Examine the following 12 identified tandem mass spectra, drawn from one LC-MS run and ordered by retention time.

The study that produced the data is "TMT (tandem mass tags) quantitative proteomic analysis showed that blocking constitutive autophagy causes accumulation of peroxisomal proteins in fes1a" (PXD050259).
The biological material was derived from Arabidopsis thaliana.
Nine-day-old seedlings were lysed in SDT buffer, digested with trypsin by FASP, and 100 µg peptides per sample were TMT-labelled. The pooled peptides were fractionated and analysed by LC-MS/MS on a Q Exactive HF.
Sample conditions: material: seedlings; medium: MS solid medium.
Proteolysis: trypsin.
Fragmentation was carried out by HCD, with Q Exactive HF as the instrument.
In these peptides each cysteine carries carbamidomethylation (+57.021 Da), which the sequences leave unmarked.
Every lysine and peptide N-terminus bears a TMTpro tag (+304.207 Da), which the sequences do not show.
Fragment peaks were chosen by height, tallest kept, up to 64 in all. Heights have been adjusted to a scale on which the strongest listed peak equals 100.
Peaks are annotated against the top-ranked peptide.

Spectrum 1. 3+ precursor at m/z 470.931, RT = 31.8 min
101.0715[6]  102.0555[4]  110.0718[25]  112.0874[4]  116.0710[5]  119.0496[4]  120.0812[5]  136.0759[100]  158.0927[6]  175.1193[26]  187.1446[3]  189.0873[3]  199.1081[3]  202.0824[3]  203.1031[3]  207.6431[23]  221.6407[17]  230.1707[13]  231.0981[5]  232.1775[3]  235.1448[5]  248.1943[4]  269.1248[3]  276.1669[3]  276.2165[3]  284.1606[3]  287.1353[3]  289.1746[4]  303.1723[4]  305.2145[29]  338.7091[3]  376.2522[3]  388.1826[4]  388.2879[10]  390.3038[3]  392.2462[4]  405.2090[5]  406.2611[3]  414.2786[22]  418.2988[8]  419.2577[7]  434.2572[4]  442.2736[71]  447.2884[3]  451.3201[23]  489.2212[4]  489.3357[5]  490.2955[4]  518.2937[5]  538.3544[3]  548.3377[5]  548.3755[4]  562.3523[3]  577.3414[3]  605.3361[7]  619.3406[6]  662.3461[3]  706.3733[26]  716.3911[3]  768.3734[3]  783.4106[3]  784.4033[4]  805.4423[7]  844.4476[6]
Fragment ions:
mz,ion
102.0555,immonium E
110.0718,immonium H
112.0874,immonium R-NH3
136.0759,immonium Y
158.0927,y1-NH3
175.1193,y1
189.0873,int(ST)
203.1031,int(TE-CO)
221.6407,b1 2+
231.0981,int(TE)
287.1353,y2-NH3
303.1723,b2 2+
305.2145,cleaved tag
388.1826,y3-NH3
405.2090,y3
414.2786,a1
442.2736,b1
518.2937,y4
577.3414,a2
605.3361,b2
619.3406,y5
706.3733,y6
805.4423,y7
Match: HYVSTLTER selected as M+1
Match probability: 0.99
Elemental formula: C56[13C]7H101N15[15N]2O19
Measured neutral mass: 1409.771 Da (M+1 peak)

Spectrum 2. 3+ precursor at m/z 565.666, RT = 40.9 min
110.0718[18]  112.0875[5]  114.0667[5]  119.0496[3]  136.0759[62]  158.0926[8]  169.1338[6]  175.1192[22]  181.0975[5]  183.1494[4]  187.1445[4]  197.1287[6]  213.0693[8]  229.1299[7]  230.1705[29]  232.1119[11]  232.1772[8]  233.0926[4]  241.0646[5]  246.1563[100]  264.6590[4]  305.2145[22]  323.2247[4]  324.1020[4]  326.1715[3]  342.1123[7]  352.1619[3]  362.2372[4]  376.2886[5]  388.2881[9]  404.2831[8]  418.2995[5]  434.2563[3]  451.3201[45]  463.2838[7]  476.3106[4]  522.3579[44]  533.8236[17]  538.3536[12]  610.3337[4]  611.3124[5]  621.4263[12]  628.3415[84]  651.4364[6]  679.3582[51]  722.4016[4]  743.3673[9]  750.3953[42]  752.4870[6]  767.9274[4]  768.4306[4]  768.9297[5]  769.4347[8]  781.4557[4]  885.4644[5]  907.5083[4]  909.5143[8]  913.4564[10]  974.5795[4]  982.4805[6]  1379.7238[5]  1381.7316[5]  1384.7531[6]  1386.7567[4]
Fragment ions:
mz,ion
112.0875,immonium R-NH3
158.0926,y1-NH3
175.1192,y1
181.0975,y3 2+
229.1299,y2-NH3
246.1563,y2
305.2145,cleaved tag
326.1715,int(DPL)
376.2886,a1
404.2831,b1
476.3106,b3 2+
533.8236,b4 2+
610.3337,y6-H2O
611.3124,y6-NH3
628.3415,y6
743.3673,y7
Match: VKDDPLGDAR selected as M+1
Match probability: 0.99
Elemental formula: C61[13C]14H126N16[15N]4O23
Measured neutral mass: 1693.976 Da (M+1 peak)

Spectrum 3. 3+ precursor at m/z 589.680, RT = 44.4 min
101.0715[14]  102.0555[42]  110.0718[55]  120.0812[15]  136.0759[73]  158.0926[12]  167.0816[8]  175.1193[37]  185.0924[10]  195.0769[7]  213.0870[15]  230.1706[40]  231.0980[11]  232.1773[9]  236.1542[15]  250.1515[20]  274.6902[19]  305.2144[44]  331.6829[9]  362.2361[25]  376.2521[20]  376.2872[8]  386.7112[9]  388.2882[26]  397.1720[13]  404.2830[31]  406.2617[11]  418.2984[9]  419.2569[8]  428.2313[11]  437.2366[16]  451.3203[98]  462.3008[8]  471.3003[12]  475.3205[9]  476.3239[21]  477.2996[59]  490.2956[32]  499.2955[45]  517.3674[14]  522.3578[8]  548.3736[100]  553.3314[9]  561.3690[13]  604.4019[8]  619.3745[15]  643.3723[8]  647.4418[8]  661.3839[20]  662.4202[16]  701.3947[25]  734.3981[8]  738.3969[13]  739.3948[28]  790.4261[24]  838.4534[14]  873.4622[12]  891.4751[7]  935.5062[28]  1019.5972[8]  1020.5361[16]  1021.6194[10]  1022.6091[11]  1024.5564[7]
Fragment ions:
mz,ion
102.0555,immonium E
274.6902,y2 2+
305.2144,cleaved tag
376.2521,b1
451.3203,y1
477.2996,b2
548.3736,y2
643.3723,b4-H2O
647.4418,y3
661.3839,b4
790.4261,b5
873.4622,b6-H2O
891.4751,b6
Match: ATPSETEVVPK selected as M+1
Match probability: 0.99
Elemental formula: C66[13C]14H134N14[15N]4O25
Measured neutral mass: 1766.018 Da (M+1 peak)

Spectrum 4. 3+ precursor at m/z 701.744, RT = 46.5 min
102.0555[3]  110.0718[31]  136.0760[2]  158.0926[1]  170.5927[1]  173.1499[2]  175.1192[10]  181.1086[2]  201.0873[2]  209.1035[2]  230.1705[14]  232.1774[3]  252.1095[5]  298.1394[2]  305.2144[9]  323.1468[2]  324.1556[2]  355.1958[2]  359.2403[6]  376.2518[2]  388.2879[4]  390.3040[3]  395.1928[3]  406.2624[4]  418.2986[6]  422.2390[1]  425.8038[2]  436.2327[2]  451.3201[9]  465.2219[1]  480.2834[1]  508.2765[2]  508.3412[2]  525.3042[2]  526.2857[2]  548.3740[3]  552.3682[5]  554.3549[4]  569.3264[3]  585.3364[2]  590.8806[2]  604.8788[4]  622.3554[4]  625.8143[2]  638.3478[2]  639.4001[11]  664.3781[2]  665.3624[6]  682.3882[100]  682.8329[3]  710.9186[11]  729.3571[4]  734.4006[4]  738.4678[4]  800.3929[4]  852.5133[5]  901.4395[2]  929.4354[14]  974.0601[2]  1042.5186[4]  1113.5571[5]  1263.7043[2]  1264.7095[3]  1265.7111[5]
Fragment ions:
mz,ion
102.0555,immonium E
158.0926,y1-NH3
175.1192,y1
201.0873,int(EA)
298.1394,int(PEA)
305.2144,cleaved tag
324.1556,int(PPE)
359.2403,y3
390.3040,a1
395.1928,int(PPEA)
418.2986,b1
425.8038,b2 2+
508.2765,int(PPEAL)
554.3549,b4 2+
585.3364,y5
604.8788,b5 2+
664.3781,y6-H2O
665.3624,y6-NH3
682.3882,y6
710.9186,b7 2+
Match: LKQETPDPPEALR selected as M+1
Match probability: 0.99
Elemental formula: C81[13C]14H158N20[15N]4O28
Measured neutral mass: 2102.210 Da (M+1 peak)

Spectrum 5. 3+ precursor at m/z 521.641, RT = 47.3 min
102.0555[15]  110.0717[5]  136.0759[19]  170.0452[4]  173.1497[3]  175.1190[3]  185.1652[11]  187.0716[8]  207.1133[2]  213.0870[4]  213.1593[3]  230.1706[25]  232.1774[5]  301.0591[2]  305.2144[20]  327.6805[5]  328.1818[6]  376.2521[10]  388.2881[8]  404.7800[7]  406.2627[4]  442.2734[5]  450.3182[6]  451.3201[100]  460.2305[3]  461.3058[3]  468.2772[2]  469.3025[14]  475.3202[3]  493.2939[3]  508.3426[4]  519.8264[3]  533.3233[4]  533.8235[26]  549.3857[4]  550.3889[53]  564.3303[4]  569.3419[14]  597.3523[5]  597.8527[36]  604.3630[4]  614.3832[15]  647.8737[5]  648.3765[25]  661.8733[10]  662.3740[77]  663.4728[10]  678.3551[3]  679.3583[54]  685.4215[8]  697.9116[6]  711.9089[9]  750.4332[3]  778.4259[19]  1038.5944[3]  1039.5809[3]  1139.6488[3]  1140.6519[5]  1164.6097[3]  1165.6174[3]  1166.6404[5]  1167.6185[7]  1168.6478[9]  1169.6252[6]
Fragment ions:
mz,ion
136.0759,immonium Y
305.2144,cleaved tag
406.2627,b1
451.3201,y1
493.2939,b2
564.3303,b3
597.3523,y2-NH3
614.3832,y2
679.3583,b4
685.4215,y3
750.4332,a5
778.4259,b5
Match: TSADVVAYK selected as M+1
Match probability: 0.99
Elemental formula: C58[13C]14H118N12[15N]4O21
Measured neutral mass: 1561.901 Da (M+1 peak)

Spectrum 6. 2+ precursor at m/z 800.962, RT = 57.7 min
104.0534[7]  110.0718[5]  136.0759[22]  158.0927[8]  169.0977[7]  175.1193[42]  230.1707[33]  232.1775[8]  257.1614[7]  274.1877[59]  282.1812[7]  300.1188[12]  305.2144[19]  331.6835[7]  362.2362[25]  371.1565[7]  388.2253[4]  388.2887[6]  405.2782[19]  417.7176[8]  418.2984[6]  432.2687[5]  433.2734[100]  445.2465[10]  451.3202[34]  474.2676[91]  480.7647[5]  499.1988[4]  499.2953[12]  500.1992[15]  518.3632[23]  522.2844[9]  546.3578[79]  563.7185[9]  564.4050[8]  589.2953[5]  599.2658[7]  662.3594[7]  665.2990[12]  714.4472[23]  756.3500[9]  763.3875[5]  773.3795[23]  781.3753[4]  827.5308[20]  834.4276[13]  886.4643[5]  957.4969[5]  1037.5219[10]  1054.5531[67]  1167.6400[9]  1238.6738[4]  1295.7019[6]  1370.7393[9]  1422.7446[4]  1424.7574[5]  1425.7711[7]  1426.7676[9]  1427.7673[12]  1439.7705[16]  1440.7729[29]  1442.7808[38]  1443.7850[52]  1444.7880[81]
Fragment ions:
mz,ion
158.0927,y1-NH3
169.0977,int(PA)
175.1193,y1
257.1614,y2-NH3
274.1877,y2
282.1812,int(AIP)
300.1188,int(PSD)
305.2144,cleaved tag
362.2362,b1
371.1565,int(PSDA)
405.2782,a2
433.2734,b2
474.2676,y4
500.1992,int(PSDAE)
518.3632,a3
546.3578,b3
589.2953,y5
599.2658,int(PSDAEV)
714.4472,b5
756.3500,y7-NH3
773.3795,y7
827.5308,b6
886.4643,y8
957.4969,y9
1037.5219,y10-NH3
1054.5531,y10
1167.6400,y11
1238.6738,y12
Match: GAIPALPSDAEVR selected as M+1
Match probability: 0.99
Elemental formula: C64[13C]7H119N17[15N]2O22
Protein's organism: Arabidopsis thaliana
Measured neutral mass: 1599.909 Da (M+1 peak)

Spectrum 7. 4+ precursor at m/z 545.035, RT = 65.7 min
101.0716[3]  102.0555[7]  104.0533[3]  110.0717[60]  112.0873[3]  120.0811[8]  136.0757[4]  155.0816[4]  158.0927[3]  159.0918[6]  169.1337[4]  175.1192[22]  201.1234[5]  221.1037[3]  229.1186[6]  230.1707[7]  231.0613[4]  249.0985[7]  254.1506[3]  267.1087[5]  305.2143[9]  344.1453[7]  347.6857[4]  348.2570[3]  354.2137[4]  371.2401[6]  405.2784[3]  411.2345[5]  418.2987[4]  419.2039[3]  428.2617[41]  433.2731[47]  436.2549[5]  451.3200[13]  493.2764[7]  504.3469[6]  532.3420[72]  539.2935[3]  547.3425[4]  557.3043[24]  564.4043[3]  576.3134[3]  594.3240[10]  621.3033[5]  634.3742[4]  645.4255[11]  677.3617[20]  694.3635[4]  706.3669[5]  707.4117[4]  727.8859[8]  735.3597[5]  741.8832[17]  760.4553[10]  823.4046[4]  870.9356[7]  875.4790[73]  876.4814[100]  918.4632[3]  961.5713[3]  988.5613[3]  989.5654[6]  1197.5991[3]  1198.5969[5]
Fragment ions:
mz,ion
102.0555,immonium E
104.0533,immonium M
110.0717,immonium H
112.0873,immonium R-NH3
120.0811,immonium F
158.0927,y1-NH3
175.1192,y1
254.1506,int(GPV)
305.2143,cleaved tag
347.6857,y6 2+
354.2137,y3-NH3
371.2401,y3
411.2345,y4-NH3
419.2039,int(DRF)
428.2617,y4
436.2549,b1
493.2764,b2
539.2935,y5-H2O
557.3043,y5
576.3134,b3-H2O
594.3240,b3
621.3033,y10 2+
677.3617,b9 2+
694.3635,y6
707.4117,b4
735.3597,y12 2+
741.8832,b10 2+
823.4046,y7
870.9356,y15 2+
Match: MGTLIDRFDEHEGPVR selected as M+1
Match probability: 0.99
Elemental formula: C88[13C]7H151N25[15N]2O29S
Measured neutral mass: 2176.111 Da (M+1 peak)

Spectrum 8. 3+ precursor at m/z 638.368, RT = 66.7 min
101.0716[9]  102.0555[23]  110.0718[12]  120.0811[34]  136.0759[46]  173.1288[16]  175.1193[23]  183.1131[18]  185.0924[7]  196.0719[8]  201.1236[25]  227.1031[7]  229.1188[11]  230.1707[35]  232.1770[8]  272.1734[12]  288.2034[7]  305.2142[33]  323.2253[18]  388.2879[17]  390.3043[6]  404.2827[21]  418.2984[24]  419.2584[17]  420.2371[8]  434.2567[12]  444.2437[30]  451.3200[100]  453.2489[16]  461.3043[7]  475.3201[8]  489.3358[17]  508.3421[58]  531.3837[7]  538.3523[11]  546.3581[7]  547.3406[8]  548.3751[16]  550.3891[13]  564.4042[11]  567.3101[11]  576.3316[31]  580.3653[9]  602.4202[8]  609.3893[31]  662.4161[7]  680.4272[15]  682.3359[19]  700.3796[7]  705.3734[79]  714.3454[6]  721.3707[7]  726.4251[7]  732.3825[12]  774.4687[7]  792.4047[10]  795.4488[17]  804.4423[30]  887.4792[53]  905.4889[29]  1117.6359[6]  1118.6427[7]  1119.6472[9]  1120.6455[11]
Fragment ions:
mz,ion
102.0555,immonium E
173.1288,int(VT-CO)
183.1131,int(VT-H2O)
201.1236,int(VT)
229.1188,int(EV)
305.2142,cleaved tag
404.2827,b1
451.3200,y1
461.3043,b2
508.3421,y2
576.3316,b3
609.3893,y3
662.4161,y4-H2O
680.4272,y4
705.3734,b4
795.4488,y5
804.4423,b5
887.4792,b6-H2O
905.4889,b6
1117.6359,b8
1118.6427,b8 isotope
1119.6472,b8 2nd isotope
1120.6455,b8 3rd isotope
Match: VGDEVTVLDATGK selected as M+1
Match probability: 0.99
Elemental formula: C71[13C]14H144N16[15N]4O28
Measured neutral mass: 1912.082 Da (M+1 peak)

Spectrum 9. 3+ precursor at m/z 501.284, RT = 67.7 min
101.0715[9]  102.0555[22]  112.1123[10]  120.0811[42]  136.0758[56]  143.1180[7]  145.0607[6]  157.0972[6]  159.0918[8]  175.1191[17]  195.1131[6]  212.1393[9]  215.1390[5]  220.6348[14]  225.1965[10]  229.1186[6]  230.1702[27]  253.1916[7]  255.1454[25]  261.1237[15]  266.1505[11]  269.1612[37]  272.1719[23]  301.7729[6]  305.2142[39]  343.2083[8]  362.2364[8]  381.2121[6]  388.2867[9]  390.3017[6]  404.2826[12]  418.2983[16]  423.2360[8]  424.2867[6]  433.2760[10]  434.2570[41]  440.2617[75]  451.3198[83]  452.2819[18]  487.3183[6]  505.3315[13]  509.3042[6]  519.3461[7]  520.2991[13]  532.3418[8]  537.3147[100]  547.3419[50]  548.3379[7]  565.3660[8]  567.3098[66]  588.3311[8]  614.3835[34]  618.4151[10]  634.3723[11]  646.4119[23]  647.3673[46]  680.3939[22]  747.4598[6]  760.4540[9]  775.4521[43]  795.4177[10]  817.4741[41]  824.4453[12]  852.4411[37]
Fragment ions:
mz,ion
120.0811,immonium F
175.1191,y1
220.6348,y4 2+
255.1454,y2-NH3
266.1505,int(PPA)
269.1612,y5 2+
272.1719,y2
305.2142,cleaved tag
343.2083,y3
423.2360,y4-NH3
424.2867,a1
440.2617,y4
452.2819,b1
537.3147,y5
567.3098,b2
680.3939,b3
795.4177,b4
824.4453,a5
852.4411,b5
Match: FDLN[Deamidated]GIPPAPR
Match probability: 0.90
Elemental formula: C63[13C]7H109N15[15N]2O19
Measured neutral mass: 1500.830 Da

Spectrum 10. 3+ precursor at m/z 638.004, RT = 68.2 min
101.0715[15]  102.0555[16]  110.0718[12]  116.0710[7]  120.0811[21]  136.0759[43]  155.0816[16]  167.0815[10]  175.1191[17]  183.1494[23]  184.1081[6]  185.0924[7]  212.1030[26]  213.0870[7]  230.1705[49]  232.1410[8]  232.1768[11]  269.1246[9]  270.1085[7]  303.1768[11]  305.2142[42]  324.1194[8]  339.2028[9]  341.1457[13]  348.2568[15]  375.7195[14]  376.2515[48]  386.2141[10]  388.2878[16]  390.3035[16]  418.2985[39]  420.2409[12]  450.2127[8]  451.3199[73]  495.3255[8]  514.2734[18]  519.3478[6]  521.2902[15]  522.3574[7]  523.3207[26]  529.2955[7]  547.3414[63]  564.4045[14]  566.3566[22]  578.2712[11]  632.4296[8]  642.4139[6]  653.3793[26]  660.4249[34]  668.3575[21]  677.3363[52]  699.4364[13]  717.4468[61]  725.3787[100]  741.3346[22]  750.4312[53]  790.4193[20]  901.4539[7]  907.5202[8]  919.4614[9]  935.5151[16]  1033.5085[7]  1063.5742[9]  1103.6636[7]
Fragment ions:
mz,ion
101.0715,immonium Q
102.0555,immonium E
136.0759,immonium Y
175.1191,y1
232.1410,y2
269.1246,int(GPN)
303.1768,y3
305.2142,cleaved tag
341.1457,int(PNE)
386.2141,y4-CH4SO
390.3035,a1
418.2985,b1
450.2127,y4
514.2734,y5-CH4SO
519.3478,a2
547.3414,b2
578.2712,y5
632.4296,a3
642.4139,b3-H2O
660.4249,b3
677.3363,y6-CH4SO
699.4364,b4-H2O
717.4468,b4
741.3346,y6
790.4193,y7-CH4SO
919.4614,y8-CH4SO
1033.5085,y9-CH4SO
Match: IELGPNELYQM[Oxidation]AGR selected as M+1
Match probability: 0.99
Elemental formula: C77[13C]7H136N20[15N]2O26S
Measured neutral mass: 1910.990 Da (M+1 peak)

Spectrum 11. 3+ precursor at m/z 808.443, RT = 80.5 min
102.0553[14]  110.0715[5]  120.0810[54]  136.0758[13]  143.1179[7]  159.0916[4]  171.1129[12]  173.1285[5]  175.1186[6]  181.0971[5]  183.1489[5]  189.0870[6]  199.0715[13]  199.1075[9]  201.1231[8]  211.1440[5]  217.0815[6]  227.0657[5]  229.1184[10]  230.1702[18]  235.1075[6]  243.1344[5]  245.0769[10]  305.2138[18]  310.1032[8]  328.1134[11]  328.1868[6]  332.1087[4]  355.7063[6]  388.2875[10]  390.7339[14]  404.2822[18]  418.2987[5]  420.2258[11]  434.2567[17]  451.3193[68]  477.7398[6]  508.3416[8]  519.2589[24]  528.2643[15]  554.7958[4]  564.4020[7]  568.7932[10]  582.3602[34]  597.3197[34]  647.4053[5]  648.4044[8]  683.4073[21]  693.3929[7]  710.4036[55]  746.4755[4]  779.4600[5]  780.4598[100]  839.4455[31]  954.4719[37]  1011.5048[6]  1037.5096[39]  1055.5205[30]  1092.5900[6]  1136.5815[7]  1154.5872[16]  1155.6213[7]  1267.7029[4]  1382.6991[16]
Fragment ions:
mz,ion
102.0553,immonium E
120.0810,immonium F
136.0758,immonium Y
171.1129,int(PT-CO)
173.1285,int(TV-CO)
181.0971,int(PT-H2O)
183.1489,int(IP-CO)
189.0870,int(DT-CO)
199.0715,int(DT-H2O)
199.1075,int(PT)
201.1231,int(TV)
211.1440,int(IP)
217.0815,int(DT)
227.0657,int(ED-H2O)
229.1184,int(ID)
243.1344,int(LE)
245.0769,int(ED)
305.2138,cleaved tag
328.1868,int(VID)
390.7339,y4 2+
434.2567,b1
451.3193,y1
582.3602,y2
597.3197,b2
683.4073,y3
710.4036,b3
780.4598,y4
839.4455,b4
954.4719,b5
1037.5096,b6-H2O
1055.5205,b6
1136.5815,b7-H2O
1154.5872,b7
1382.6991,b9
Match: EYLEDTVIDFIPTMK selected as M+1
Match probability: 0.99
Elemental formula: C99[13C]14H178N18[15N]4O33S
Measured neutral mass: 2422.307 Da (M+1 peak)

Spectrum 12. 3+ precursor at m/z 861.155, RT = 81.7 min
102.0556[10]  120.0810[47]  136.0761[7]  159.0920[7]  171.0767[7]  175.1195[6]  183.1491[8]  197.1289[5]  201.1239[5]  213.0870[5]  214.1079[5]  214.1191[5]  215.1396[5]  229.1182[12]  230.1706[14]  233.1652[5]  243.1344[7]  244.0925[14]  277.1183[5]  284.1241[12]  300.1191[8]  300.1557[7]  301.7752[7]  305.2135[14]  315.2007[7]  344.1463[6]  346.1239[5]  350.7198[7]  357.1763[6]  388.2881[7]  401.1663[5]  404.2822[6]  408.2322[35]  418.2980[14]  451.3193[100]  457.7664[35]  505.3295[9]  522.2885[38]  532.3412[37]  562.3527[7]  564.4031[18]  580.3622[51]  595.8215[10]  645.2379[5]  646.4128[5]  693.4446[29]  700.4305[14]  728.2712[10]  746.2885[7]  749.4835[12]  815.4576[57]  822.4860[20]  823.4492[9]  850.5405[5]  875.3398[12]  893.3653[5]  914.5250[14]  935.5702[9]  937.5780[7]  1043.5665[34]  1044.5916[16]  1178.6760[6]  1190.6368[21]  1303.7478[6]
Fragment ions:
mz,ion
102.0556,immonium E
120.0810,immonium F
201.1239,int(VE-CO)
214.1191,int(VN)
215.1396,int(EL-CO)
229.1182,int(VE)
243.1344,int(EL)
244.0925,int(NE)
277.1183,int(EF)
284.1241,int(PAD)
305.2135,cleaved tag
344.1463,int(DVE)
357.1763,int(NEL)
418.2980,b1
451.3193,y1
532.3412,b2
562.3527,y2-H2O
580.3622,y2
693.4446,y3
700.4305,b4
815.4576,b5
822.4860,y4
914.5250,b6
935.5702,y5
1043.5665,b7
1190.6368,b8
Match: INPADVEFIVNELEIEK selected as M+1
Match probability: 0.99
Elemental formula: C105[13C]14H192N22[15N]4O36
Measured neutral mass: 2580.443 Da (M+1 peak)